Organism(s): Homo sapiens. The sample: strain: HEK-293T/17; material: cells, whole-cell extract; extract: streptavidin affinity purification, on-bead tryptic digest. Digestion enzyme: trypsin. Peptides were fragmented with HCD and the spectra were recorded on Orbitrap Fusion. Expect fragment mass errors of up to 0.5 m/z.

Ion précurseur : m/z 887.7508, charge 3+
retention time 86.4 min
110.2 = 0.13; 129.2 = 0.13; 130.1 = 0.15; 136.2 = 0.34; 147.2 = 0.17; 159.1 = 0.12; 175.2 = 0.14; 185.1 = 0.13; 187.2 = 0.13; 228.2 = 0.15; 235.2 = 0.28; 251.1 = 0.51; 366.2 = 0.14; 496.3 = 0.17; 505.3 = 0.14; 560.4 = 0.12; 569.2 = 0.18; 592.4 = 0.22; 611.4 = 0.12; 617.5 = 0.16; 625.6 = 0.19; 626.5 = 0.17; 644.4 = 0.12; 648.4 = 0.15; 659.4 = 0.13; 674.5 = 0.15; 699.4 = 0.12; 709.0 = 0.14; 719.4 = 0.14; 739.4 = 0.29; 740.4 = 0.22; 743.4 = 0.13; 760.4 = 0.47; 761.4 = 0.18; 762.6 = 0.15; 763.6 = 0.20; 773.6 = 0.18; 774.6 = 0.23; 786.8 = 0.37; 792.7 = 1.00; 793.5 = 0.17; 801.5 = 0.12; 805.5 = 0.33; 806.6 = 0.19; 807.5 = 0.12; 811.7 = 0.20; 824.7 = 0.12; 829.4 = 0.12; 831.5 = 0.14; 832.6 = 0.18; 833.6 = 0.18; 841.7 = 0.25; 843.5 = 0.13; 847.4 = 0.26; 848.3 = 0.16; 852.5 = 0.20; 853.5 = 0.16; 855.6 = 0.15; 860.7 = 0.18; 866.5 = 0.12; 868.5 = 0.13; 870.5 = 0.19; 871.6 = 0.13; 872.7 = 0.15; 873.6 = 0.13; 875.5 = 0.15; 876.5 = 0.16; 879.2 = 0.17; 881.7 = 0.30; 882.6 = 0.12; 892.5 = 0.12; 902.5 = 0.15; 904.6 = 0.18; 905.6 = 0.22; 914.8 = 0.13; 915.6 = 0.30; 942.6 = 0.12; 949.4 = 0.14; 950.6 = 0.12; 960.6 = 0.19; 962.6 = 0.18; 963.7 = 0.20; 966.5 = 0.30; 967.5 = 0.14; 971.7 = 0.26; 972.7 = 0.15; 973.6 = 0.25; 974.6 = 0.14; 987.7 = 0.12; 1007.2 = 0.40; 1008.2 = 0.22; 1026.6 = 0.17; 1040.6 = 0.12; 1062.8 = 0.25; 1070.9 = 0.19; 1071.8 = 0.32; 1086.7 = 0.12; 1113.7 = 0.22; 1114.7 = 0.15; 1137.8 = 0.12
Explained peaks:
m/z 175.2: y1
m/z 505.3: y5
m/z 592.4: y6
m/z 739.4: y7
m/z 852.5: y8
m/z 966.5: y9
m/z 1113.7: y10
m/z 762.6: y14^2
m/z 841.7: y16^2
m/z 971.7: y18^2
m/z 1007.2: y19^2
m/z 760.4: y21^3
m/z 792.7: y22^3
m/z 648.4: b6
m/z 832.6: b8
m/z 1137.8: b11
m/z 774.6: b15^2
m/z 962.6: b9-17 or y18-18^2
m/z 881.7: precursor-18^3
m/z 110.2: immonium H
m/z 967.5: y9+i
m/z 1114.7: y10+i
Leading candidate: GLDPHQALFGTSGEHFNLFSGGSER as its M+1 isotope, toss-up, 40% / GLDPHQALFGTSGEHFN[Deamidated]LFSGGSER, long shot, 35% / none of these, long shot, 25%
Either deamidation, or the instrument picked a heavier isotope.